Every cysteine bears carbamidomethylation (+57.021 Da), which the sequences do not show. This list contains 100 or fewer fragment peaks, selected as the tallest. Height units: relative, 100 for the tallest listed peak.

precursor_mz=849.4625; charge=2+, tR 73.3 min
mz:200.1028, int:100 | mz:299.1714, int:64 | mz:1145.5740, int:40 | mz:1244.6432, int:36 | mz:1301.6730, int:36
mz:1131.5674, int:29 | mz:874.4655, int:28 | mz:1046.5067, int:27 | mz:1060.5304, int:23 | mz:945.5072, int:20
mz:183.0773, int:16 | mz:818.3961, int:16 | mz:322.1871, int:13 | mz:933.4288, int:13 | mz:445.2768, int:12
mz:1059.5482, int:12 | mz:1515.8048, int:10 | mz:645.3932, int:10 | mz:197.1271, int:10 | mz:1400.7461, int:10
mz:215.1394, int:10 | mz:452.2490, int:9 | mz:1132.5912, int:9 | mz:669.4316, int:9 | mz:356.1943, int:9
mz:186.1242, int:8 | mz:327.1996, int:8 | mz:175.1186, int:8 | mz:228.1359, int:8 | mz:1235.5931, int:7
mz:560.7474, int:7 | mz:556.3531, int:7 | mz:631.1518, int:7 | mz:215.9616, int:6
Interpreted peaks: 445.2768 = y4; 645.3932 = y6 +TV; 874.4655 = y9 +GGD; 945.5072 = y10 +A; 1059.5482 = y11 +N; 200.1028 = b2 +AQ; 299.1714 = b3 +V; 183.0773 = b2-NH3; 228.1359 = int(QV); 356.1943 = int(GLAN)
Match: AQVVGLANAGGDTVNAIK
Reliability: strong
Calculated mass: 1696.9108 Da; Intensity explained: 44%; Protein: ABC-type transporter, periplasmic component possible urea/short-chain amide ABC transporter up with Au (Rmet_1640, Q1LMV3); Position in protein: 229-246; Organism: Cupriavidus metallidurans; Stretches of unproven order: A1-Q2, V4-A7, G10-D12, T13-V14, N15-K18

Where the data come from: Organism(s): Cupriavidus metallidurans CH34. The sample: medium: Tris-buffered mineral salt medium with sodium gluconate. Digestion enzyme: trypsin. Data were collected with HCD fragmentation on Orbitrap Exploris 480.